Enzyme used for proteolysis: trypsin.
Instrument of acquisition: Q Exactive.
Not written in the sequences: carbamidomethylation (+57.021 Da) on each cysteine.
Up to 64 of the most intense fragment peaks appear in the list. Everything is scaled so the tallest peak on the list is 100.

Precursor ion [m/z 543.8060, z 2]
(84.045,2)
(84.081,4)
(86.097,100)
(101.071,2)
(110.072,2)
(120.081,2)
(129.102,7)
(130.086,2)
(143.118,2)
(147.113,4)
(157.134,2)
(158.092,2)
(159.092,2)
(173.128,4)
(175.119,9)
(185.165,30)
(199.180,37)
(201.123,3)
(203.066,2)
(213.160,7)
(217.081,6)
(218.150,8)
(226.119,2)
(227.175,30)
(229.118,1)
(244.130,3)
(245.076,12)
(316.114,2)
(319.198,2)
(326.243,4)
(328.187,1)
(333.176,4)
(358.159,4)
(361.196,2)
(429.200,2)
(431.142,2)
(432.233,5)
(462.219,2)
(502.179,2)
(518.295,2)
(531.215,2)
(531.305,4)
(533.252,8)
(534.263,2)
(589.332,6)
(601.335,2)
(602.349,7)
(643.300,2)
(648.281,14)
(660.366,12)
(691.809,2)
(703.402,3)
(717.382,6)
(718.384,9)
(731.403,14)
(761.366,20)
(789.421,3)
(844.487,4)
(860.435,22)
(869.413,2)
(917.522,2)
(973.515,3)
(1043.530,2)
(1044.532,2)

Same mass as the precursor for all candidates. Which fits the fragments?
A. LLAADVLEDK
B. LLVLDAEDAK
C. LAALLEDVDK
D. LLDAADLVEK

B.

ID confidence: secure
Explained peaks:
84.045: immonium E-H2O
84.081: immonium K-NH3
86.097: immonium L/I
129.102: y1-H2O
130.086: y1-NH3
147.113: y1
185.165: internal LV-CO
199.180: a2
201.123: y2-NH3
213.160: internal LV
218.150: y2
227.175: b2
229.118: internal LD
316.114: internal DAE
326.243: b3
328.187: internal VLD
333.176: y3
431.142: internal DAED
462.219: y4
533.252: y5
648.281: y6
761.366: y7
860.435: y8
973.515: y9
Likely co-fragmented peptide: DELAAALTER, 2+, precursor 544.78. Ions: y1 175.119, b2 245.076, b3 358.159, b4 429.200, y4 518.295, y5 589.332, y6 660.366, y7 731.403, y8 844.487